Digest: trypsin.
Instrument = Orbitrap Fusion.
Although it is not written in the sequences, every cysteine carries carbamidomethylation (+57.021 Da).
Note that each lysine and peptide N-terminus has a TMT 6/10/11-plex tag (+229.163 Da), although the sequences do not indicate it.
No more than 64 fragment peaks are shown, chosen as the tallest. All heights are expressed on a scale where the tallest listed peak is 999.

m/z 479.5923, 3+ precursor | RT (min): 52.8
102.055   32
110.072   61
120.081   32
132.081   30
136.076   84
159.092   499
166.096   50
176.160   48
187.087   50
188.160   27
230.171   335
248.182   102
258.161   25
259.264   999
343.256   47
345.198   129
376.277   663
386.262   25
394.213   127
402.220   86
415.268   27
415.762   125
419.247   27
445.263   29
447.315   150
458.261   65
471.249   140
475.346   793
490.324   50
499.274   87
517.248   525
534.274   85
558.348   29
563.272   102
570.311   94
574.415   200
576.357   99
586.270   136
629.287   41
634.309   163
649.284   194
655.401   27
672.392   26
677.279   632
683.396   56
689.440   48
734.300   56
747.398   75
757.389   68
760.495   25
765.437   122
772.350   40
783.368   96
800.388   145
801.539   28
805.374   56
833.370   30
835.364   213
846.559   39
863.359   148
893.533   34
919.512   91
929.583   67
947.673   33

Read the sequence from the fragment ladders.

The precursor at m/z 479.5923 with charge 3+ has a neutral mass of 1435.755 Da.

We read the y series from the C-terminus, starting from water plus a proton (19.018):
y1 376.277: +357.259 = K(+229.16)
y2 475.346: +99.069 = V
y3 574.415: +99.069 = V
y4 760.495: +186.080 = W
Whole peptide (MH+) minus the last y ion: 676.27 = a gap, not read here

The b-ion series, read from the N-terminus, with a start of 1.007 (one proton):
b1 345.198: +344.191 = D with the terminal +229.16
b2 402.220: +57.022 = G
b3 517.248: +115.028 = perhaps D
b4 677.279: +160.031 = C(+57.02)
b5 863.359: +186.080 = W
Difference between MH+ less water and the last b ion: 555.39 = a gap, not read here

From these steps alone: DG(115.028 Da)CWVVK.

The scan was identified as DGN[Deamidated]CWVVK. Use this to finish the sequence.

115.028: N[Deamidated], 115.027 by calculation
Peptide mass: 1435.754 Da (calculated).

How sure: 99%
Fragment annotation:
ion	m/z
imm W	159.092
intact tag	230.171
b1	345.198
y1	376.277
b2	402.220
y2	475.346
b3	517.248
y3	574.415
a4	649.284
b4	677.279
y4	760.495
a5	835.364
b5	863.359